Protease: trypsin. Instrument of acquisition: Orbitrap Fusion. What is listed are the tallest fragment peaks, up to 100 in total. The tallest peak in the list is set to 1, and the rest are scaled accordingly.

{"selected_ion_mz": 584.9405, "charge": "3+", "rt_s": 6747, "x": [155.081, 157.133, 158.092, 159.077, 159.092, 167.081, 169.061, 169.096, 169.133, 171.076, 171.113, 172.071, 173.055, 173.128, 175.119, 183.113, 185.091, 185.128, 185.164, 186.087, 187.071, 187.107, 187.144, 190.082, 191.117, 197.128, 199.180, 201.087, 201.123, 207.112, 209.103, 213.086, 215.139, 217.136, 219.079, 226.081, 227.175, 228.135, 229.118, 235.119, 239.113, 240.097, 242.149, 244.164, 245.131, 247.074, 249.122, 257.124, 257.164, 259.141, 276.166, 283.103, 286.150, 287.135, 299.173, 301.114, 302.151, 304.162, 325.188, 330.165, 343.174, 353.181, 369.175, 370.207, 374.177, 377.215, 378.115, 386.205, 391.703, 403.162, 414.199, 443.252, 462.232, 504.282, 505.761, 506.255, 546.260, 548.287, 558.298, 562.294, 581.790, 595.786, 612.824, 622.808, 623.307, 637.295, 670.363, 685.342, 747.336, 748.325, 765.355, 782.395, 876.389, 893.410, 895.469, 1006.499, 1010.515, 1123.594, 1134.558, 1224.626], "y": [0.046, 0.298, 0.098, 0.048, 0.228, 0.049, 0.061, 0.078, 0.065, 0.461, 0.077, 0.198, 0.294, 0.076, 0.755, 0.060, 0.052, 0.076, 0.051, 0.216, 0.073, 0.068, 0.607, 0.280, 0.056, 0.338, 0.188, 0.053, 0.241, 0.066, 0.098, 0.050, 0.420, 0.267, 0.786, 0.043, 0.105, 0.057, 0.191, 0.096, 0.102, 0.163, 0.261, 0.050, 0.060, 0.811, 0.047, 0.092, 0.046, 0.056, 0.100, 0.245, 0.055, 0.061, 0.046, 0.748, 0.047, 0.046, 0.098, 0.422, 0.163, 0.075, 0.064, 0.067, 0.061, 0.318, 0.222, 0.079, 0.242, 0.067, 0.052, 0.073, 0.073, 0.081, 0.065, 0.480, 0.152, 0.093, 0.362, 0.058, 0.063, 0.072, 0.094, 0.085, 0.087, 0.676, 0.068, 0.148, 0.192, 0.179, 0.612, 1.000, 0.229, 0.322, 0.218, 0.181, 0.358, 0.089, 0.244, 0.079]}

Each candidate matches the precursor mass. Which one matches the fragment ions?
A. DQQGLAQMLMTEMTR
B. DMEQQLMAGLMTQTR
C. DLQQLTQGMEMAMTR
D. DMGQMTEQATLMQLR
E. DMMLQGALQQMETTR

Answer: E
Matching the b and y ions to the spectrum gives 3 for A, 3 for B, 3 for C, 2 for D and 11 for E.

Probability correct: 0.99
Fragment matches:
158.09	y1-NH3
175.12	y1
219.08	a2
242.15	int GAL
247.07	b2
257.12	int QGA
259.14	y2-NH3
276.17	y2
299.17	int LQG
370.21	int LQQ
374.18	y6-H2O++
377.22	y3
378.12	b3
506.26	y4
622.81	y11-H2O++
623.31	y11-H2O++ 13C
637.30	y5
747.34	y6-H2O
748.33	y6-NH3
765.36	y6
876.39	y7-NH3
893.41	y7
1006.50	y8
1134.56	y10
Probably mixed in: DGQIITIDLPHMIER (3+, m/z 584.31): b2 173.06, b3 301.11, y2 304.16, b4 414.20, y4 548.29, y5 685.34, y6 782.40, y9 1123.59